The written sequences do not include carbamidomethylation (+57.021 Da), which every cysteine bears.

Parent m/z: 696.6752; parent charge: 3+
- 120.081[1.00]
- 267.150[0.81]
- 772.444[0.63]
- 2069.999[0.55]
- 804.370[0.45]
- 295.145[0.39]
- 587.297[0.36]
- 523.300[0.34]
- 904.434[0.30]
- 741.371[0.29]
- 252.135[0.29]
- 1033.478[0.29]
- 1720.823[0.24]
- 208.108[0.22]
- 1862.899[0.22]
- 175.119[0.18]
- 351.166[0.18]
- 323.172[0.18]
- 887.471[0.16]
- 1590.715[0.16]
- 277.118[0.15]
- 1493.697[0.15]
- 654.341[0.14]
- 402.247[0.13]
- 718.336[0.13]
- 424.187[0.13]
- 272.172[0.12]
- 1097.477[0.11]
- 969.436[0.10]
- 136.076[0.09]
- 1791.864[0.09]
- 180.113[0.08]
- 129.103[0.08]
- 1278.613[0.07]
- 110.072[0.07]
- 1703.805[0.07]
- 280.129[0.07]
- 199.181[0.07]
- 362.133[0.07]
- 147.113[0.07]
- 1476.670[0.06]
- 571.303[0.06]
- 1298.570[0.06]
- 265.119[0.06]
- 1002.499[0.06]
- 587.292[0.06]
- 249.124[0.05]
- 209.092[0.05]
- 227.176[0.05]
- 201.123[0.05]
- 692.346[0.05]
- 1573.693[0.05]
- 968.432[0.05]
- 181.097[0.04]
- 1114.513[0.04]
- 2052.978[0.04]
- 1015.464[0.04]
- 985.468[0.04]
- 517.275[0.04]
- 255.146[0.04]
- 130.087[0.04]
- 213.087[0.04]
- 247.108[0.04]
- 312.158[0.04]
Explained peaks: 175.119 y1 +R, 402.247 y3 +NL, 517.275 y4 +D, 772.444 y6 +VR, 887.471 y7 +D, 1002.499 y8 +D, 1278.613 y10 +FE, 1493.697 y12 +NT, 804.370 y13++ +N, 1720.823 y14 +L, 1791.864 y15 +A, 1862.899 y16 +A, 985.468 y8-NH3, 1114.513 y9-NH3, 1476.670 y12-NH3, 1590.715 y13-NH3, 1703.805 y14-NH3, 208.108 b2-H2O, 209.092 b2-NH3, 280.129 b3-NH3, 351.166 b4-NH3, 1298.570 b12-H2O, 249.124 TF internal, 277.118 FE internal, 120.081 imm(F)
Putative IDs:
1. QPAALNNTFEDDVRDNLR	near certain, 99%
Modified residues: none | Calculated mass: 2087.0032 Da | Mass error: +0.3 ppm | Cleavages seen: 12 of 17 | Protein: GRB10-interacting GYF protein 2 isoform X2 (LOC118265250, A0A9R0E6Q8) | Taxon: Spodoptera frugiperda

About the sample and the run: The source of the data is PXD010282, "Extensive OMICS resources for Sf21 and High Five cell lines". Species in the dataset: Spodoptera frugiperda and Trichoplusia ni. Sample details: strain: Sf21; material: cells; extract: tryptic peptides, high pH reversed-phase prefractionated; method: MaxQuant Andromeda peak list, HCD FTMS. Proteins were digested with trypsin. Charge deconvolution was applied to those fragments whose charge was readable.